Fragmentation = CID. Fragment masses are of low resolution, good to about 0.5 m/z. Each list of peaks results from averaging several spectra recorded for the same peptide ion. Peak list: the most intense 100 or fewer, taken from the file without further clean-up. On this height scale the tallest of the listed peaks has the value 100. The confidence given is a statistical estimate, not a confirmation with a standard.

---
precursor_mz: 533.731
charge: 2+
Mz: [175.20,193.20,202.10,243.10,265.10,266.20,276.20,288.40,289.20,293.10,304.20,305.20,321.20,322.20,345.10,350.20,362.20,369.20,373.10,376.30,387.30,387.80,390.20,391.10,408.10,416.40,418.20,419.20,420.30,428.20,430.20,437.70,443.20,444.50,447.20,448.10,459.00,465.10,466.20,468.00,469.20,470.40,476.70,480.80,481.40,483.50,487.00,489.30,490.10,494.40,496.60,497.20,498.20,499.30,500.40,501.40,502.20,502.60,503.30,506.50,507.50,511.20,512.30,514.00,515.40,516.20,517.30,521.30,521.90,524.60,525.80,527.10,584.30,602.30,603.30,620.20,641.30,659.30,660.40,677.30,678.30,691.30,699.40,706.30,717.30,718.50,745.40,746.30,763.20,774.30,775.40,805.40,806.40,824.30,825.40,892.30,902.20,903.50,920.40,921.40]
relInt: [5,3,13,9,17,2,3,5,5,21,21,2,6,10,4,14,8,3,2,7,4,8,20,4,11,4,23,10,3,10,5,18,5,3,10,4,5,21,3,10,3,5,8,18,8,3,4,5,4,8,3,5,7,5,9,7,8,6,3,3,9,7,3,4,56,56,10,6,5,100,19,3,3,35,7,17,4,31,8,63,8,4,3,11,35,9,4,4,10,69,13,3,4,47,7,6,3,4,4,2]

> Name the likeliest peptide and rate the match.
  GGQFGSNDER: 99%

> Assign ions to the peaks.
- 175.20: y1
- 243.10: b3
- 304.20: y2
- 362.20: a4
- 373.10: b4-NH3
- 390.20: b4
- 391.10: b4 13C
- 419.20: y3
- 420.30: y3 13C
- 430.20: b5-NH3
- 447.20: b5
- 448.10: b5 13C
- 516.20: b6-H2O or y4-NH3
- 524.60: p-H2O²⁺
- 620.20: y5
- 677.30: y6
- 678.30: y6 13C
- 746.30: b8-NH3
- 763.20: b8
- 806.40: y7-H2O
- 824.30: y7
- 825.40: y7 13C
- 892.30: b9